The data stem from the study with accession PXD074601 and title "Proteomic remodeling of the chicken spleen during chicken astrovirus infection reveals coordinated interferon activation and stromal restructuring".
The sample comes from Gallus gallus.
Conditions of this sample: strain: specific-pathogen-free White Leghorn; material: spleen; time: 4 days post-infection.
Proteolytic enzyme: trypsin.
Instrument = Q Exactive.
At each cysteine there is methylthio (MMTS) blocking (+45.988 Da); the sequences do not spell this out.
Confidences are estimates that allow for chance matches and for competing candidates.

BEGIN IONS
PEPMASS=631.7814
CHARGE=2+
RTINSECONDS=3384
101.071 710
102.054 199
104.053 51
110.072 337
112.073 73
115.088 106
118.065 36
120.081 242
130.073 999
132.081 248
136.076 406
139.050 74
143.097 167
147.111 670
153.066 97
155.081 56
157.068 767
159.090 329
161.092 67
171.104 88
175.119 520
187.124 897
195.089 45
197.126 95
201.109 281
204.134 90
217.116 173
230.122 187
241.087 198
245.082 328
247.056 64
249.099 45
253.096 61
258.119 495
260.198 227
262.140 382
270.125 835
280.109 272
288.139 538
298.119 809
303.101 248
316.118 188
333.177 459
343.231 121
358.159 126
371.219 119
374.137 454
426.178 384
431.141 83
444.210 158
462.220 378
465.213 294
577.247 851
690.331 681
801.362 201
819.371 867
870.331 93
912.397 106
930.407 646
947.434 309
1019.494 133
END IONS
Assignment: EWQEIDEADK
Reliability: firm, 99%
Formula: C54H79N13O22
Calculated monoisotopic mass: 1261.5463 Da
Mass error: +1.6 ppm
Share of listed intensity explained: 45%
Precursor neutral mass: 1261.548 Da
Order not shown by the fragments: E1-W2
Assignments: {"imm. Q": 101.07, "a1": 102.05, "y1": 147.11, "imm. W": 159.09, "y2": 262.14, "b2-H2O": 298.12, "y3": 333.18, "internal EID": 358.16, "b3-H2O": 426.18, "internal DEAD": 431.14, "y4-H2O": 444.21, "y4": 462.22, "y8-H2O++": 465.21, "y5": 577.25, "y6": 690.33, "y7-H2O": 801.36, "y7": 819.37, "y8-NH3": 930.41, "y8": 947.43}